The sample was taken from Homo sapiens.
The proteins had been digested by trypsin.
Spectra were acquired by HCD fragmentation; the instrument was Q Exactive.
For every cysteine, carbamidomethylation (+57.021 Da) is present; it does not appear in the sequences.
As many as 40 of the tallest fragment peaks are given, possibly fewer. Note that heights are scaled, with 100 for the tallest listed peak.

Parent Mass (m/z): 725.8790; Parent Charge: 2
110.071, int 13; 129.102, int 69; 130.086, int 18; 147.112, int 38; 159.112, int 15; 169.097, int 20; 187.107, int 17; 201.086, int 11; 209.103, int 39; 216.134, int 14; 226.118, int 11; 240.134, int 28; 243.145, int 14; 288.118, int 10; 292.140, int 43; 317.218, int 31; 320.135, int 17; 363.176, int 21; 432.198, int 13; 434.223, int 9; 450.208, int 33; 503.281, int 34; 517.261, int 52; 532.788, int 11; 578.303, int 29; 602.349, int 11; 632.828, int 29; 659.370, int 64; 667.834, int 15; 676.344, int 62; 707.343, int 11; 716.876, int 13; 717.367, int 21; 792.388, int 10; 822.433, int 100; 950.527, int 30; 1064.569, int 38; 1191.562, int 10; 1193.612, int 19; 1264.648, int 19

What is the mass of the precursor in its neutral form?
Evaluating 2 × (m/z − 1.00728) gives 1449.743 Da.

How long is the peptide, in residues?
14 residues long.

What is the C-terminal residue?
Lysine, symbol K.

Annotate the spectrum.
129.102 y1-18, 130.086 y1-17, 147.112 y1, 159.112 a2, 169.097 b2-18, 187.107 b2, 201.086 internal AE, 240.134 b3-18, 243.145 internal NK, 288.118 internal SAE, 317.218 y3, 503.281 y5, 532.788 y10^2, 602.349 y6, 632.828 y12^2, 659.370 y7, 667.834 y13-17^2, 676.344 y13^2, 716.876 p-18^2, 717.367 p-17^2, 792.388 b7, 822.433 y8, 950.527 y9, 1064.569 y10, 1191.562 b12, 1193.612 y11, 1264.648 y12

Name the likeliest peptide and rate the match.
VSAENKYGVGEGLK
Posterior probability: 99%

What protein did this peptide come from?
Titin (TTN, Q8WZ42), residues 21077 to 21090.

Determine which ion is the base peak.
That's y8 at m/z 822.433, in other words the last 8 residues (YGVGEGLK), charge 1+.